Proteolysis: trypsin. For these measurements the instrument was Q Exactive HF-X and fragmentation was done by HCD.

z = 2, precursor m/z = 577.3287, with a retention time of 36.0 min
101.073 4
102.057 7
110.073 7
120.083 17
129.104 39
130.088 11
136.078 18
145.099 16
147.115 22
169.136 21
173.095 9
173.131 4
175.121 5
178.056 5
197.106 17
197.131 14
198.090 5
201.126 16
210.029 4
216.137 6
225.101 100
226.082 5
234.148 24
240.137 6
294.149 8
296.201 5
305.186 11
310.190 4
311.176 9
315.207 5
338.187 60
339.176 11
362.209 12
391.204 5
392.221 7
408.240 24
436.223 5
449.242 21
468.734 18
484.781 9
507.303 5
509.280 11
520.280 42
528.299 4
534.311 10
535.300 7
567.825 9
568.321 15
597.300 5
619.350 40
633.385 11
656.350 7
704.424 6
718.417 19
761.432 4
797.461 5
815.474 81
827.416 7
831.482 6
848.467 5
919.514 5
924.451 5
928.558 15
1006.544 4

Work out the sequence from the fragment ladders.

Precursor m/z = 577.3287, charge = 2+, neutral mass = 1152.643 Da.

The y ladder begins at 19.018 (water plus a proton) and is read from the C-terminus:
y1 147.115: +128.097 = K
y2 234.148: +87.033 = S
y3 305.186: +71.038 = A
y4 392.221: +87.035 = S
y5 449.242: +57.021 = G
y6 520.280: +71.038 = A
y7 619.350: +99.070 = V
y8 718.417: +99.067 = V
y9 815.474: +97.057 = P
y10 928.558: +113.084 = L/I
Going from the last y ion to the whole peptide (MH+): 225.09 = a gap that could be P + Q

b series read N-terminus first; origin at a proton (1.007):
b? 436.223: +435.216 = an open gap
b? 535.300: +99.077 = V

Together the steps give [225.09 Da]LPVVAGSASK, with each open stretch written as its mass. Any L could be I.

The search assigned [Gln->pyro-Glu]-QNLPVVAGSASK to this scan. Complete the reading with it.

225.09 Da is [Gln->pyro-Glu]-QN, whose residues add up to 225.075.
Whole peptide: calculated 1152.614 Da, measured 1152.643.

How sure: highly likely, 90%
Peak annotations:
147.12 → y_1 +K
234.15 → y_2 +S
305.19 → y_3 +A
392.22 → y_4 +S
449.24 → y_5 +G
520.28 → y_6 +A
619.35 → y_7 +V
718.42 → y_8 +V
815.47 → y_9 +P
408.24 → y_9++
928.56 → y_10 +L
436.22 → b_4
535.30 → b_5 +V
129.10 → y_1-H2O
130.09 → y_1-NH3
216.14 → y_2-H2O
797.46 → y_9-H2O
198.09 → a_2
311.18 → a_3
507.30 → a_5
568.32 → precursor-H2O++
296.20 → internal-PVV
101.07 → imm. Q
Probable co-eluting peptide: TAEKEESEGNFFGGTK [z=3] - b_2 173.10, y_4 362.21, y_5 509.28, y_6 656.35, y_8 827.42